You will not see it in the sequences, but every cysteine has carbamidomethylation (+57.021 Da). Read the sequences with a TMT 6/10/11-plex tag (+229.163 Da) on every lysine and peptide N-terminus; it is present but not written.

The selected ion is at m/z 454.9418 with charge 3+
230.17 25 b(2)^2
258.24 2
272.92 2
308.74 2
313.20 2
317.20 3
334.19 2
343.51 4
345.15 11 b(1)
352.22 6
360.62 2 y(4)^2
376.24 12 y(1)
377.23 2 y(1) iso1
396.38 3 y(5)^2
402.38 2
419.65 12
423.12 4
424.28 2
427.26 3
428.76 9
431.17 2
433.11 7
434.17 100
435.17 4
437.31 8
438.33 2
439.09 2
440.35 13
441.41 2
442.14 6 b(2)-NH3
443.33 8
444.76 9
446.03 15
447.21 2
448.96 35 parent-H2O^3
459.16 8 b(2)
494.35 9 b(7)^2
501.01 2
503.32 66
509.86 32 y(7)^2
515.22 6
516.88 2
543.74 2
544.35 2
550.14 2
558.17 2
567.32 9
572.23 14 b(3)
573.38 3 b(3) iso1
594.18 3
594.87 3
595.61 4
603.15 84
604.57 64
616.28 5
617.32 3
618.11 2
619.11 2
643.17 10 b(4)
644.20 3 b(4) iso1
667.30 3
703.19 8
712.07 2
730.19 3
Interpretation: DNLASTRK 99%
Modified residues: only the fixed ones | Molecular formula: C52[13C]8H105N15[15N]2O18 | Intensity explained: 25% | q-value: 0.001 | Protein match: Vacuolar protein sorting-associated protein 53 homolog (Vps53, Q8CCB4) | Residues: 654-661 | Precursor neutral mass: 1361.804 Da

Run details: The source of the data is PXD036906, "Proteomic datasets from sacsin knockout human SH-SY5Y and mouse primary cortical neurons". The sample was taken from Mus musculus. Digestion: trypsin. Fragmented using CID. Fragment m/z values are accurate only to about 0.5.